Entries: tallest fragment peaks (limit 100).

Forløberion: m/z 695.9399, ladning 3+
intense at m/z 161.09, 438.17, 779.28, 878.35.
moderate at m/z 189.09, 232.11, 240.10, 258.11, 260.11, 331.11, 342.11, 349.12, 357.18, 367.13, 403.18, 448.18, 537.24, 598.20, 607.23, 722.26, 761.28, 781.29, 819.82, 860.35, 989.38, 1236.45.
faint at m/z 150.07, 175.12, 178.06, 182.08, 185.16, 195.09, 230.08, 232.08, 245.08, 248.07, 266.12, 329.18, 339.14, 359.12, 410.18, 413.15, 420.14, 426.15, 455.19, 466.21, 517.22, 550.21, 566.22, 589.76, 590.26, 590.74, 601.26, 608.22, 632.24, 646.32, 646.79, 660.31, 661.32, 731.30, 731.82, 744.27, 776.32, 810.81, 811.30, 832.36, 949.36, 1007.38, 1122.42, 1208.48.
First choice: TSC[+57.0215]VC[+57.0215]K[+114.0429]NDEVGDGHAC[+57.0215]Y
Reliability: 99%
Modifications: carbamidomethylation on C3, carbamidomethylation on C5, a diglycine remnant of ubiquitin on K6 and carbamidomethylation on C16 | Formula: C81H124N26O33S3 | Calculated monoisotopic mass: 2084.7986 Da | Mass error: -0.4 ppm | Matched intensity: 70% | Bonds covered: 15 of 16 | Protein match: Stabilin-1 (Stab1, Q8R4Y4) | Position in protein: 341-357 | Neutral mass: 2084.798 Da
Assigned peaks: 161.09 -> a2, 182.08 -> y1, 189.09 -> b2, 195.09 -> internal GH, 230.08 -> internal ND, 232.08 -> internal AC[+57.0215], 232.11 -> internal C[+57.0215]V-CO, 245.08 -> internal DE, 248.07 -> internal SC[+57.0215], 260.11 -> internal C[+57.0215]V, 266.12 -> internal GHA, 331.11 -> b3-H2O, 342.11 -> y2, 349.12 -> b3, 359.12 -> internal NDE, 367.13 -> internal GDGH, 403.18 -> internal C[+57.0215]K[+114.0429], 413.15 -> y3, 420.14 -> internal C[+57.0215]VC[+57.0215], 426.15 -> internal GHAC[+57.0215], 448.18 -> b4, 517.22 -> internal C[+57.0215]K[+114.0429]N, 550.21 -> y4, 601.26 -> internal K[+114.0429]NDE, 607.23 -> y5, 608.22 -> b5, 632.24 -> internal C[+57.0215]K[+114.0429]ND, 722.26 -> y6, 731.30 -> b12-H2O^2+, 779.28 -> y7, 810.81 -> y13-H2O^2+, 811.30 -> y13-NH3^2+, 819.82 -> y13^2+, 878.35 -> y8, 949.36 -> y15^2+, 989.38 -> y9-H2O, 1007.38 -> y9, 1122.42 -> y10, 1208.48 -> b9, 1236.45 -> y11

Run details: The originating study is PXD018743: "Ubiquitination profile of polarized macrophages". Sample species: Mus musculus. The study profiles protein ubiquitination in mouse macrophages polarized by different stimuli. Macrophages treated with PBS (control), LPS (pro-inflammatory) or IL-4 (alternative stimulation) were subjected to ubiquitin-remnant (K-ε-GG) peptide enrichment and label-free LC-MS/MS, one run per condition. Recorded for this sample: material: macrophages; treatment: interleukin-4; extract: K-ε-GG ubiquitin remnant peptide enrichment. Digestion protease: trypsin. MS2 spectra: HCD, acquired on Q Exactive.